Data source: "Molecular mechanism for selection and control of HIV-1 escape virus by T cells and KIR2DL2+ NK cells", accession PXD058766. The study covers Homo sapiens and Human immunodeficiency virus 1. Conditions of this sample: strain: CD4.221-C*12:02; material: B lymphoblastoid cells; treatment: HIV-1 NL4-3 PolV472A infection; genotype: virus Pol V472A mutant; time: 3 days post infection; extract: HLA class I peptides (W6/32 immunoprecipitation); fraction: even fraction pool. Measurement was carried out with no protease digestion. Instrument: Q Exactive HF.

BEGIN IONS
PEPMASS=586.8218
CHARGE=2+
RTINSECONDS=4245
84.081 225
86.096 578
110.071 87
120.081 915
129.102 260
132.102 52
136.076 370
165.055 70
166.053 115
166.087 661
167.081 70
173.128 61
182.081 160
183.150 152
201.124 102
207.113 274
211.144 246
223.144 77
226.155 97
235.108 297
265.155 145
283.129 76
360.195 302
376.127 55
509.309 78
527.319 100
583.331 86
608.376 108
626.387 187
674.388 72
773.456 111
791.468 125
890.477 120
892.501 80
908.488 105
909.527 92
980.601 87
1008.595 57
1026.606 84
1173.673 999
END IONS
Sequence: YAFPKSITVF, 0.90
Theoretical neutral mass: 1171.6277 Da
Intensity explained: 56%
Bonds covered: 4 of 9
Explained peaks:
ion	m/z
immonium K-NH3	84.081
immonium L/I	86.096
immonium F	120.081
immonium Y	136.076
y1	166.087
int. SI-CO	173.128
int. SI	201.124
a2	207.113
int. PK	226.155
b2	235.108
y2	265.155
int. PKSIT	527.319
int. PKSITV	626.387
y7-H2O	773.456
y7	791.468
b8-H2O	890.477
b8	908.488